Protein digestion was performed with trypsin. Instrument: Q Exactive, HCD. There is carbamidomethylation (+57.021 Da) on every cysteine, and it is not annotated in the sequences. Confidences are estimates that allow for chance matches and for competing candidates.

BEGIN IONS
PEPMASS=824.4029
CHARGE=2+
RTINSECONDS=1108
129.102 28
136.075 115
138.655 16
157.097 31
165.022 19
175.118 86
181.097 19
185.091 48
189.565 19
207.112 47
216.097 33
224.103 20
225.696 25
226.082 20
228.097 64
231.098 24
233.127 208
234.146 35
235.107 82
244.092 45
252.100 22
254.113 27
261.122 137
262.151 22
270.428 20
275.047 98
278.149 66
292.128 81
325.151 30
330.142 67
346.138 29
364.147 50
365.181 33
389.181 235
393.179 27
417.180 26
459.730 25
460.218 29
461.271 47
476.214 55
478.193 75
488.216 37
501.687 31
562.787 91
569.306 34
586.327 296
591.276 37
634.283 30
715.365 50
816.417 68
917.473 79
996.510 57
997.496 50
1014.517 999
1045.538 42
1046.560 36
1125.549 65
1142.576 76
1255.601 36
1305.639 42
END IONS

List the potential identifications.
ASSPYQPTTEPVSQR
Match confidence: 0.99

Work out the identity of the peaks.
175.118 → y1
586.327 → y5
715.365 → y6
816.417 → y7
917.473 → y8
1014.517 → y9
1142.576 → y10
1305.639 → y11
634.283 → b6
569.306 → y5-17
996.510 → y9-18
997.496 → y9-17
1125.549 → y10-17
562.787 → y10-18(2+)
228.097 → b3-18
325.151 → b4-18
488.216 → b5-18
157.097 → int(SP-28)
185.091 → int(SP)
216.097 → int(SQ)
231.098 → int(TE)
233.127 → int(PY-28)
261.122 → int(PY)
292.128 → int(YQ)
389.181 → int(PYQ)
476.214 → int(SPYQ)
136.075 → imm Y

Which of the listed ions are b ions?
b6.

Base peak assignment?
The ion y9 gives the peak at m/z 1014.517; it corresponds to the last 9 residues (PTTEPVSQR), charge 1+.